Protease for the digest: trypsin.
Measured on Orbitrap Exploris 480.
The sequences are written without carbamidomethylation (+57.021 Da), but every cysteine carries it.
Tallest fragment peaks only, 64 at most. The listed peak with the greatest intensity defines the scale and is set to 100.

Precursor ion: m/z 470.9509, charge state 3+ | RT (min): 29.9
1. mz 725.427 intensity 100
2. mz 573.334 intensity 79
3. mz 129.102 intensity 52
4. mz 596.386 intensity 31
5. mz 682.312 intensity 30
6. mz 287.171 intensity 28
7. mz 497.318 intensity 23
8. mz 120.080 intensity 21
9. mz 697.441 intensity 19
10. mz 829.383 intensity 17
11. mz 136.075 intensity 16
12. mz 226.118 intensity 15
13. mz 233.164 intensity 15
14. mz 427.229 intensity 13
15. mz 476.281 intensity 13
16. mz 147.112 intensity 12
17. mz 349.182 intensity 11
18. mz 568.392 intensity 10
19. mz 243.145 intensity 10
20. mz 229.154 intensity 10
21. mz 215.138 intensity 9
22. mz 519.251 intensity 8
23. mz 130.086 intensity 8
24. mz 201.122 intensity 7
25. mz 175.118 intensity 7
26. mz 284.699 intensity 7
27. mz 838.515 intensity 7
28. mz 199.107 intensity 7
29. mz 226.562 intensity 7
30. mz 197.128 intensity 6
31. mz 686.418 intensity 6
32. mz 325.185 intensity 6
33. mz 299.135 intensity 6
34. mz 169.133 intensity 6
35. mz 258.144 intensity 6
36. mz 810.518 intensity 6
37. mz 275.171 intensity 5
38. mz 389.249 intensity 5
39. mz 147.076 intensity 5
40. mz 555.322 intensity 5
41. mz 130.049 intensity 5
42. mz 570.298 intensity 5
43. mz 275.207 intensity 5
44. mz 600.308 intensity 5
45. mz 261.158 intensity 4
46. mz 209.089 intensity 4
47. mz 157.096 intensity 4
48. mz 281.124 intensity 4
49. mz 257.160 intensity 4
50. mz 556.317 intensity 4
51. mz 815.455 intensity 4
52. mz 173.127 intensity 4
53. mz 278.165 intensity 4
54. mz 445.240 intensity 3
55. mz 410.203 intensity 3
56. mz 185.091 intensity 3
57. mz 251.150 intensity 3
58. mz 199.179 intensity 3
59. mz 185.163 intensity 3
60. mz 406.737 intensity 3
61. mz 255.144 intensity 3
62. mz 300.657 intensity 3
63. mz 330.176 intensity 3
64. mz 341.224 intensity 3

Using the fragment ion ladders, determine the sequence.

Neutral precursor mass: 1409.831 Da, from m/z 470.9509 at charge 3+.

y series, reading in from the C-terminus, initial value water plus a proton (19.018):
y1 147.112: +128.094 = K
y2 275.207: +128.095 = K
y3 389.249: +114.042 = N
y4 476.281: +87.032 = S
y5 573.334: +97.053 = P
y6 686.418: +113.084 = L/I
y7 815.455: +129.037 = E
Spacing between the final y ion and MH+: 595.38 = a stretch that the mass alone does not identify

b-ion series, N-terminus onward, starting at 1.007 (a proton):
b? 497.318: +496.311 = a stretch that the mass alone does not identify
b? 596.386: +99.068 = V
b? 725.427: +129.041 = E
b? 838.515: +113.088 = L/I

The steps fix [496.311 Da]VELPSNKK, where a mass stands for residues that they leave open. Any L could be I.

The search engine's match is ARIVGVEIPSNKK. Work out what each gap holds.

- ARIVG: calculated 496.312, observed 496.311
The whole peptide comes to 1409.835 Da, against 1409.831 measured.

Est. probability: 99%
Identified fragments: 725.427 -> b7; 573.334 -> y5; 129.102 -> y1-H2O; 596.386 -> b6; 287.171 -> y5++; 497.318 -> b5; 427.229 -> internal PSNK; 476.281 -> y4; 147.112 -> y1; 568.392 -> a6; 243.145 -> internal NK; 130.086 -> y1-NH3; 838.515 -> b8; 686.418 -> y6; 299.135 -> internal PSN; 810.518 -> a8; 389.249 -> y3; 555.322 -> y5-H2O; 275.207 -> y2; 157.096 -> internal VG; 281.124 -> internal PSN-H2O; 815.455 -> y7; 278.165 -> y5-H2O++; 185.091 -> internal PS; 330.176 -> internal SNK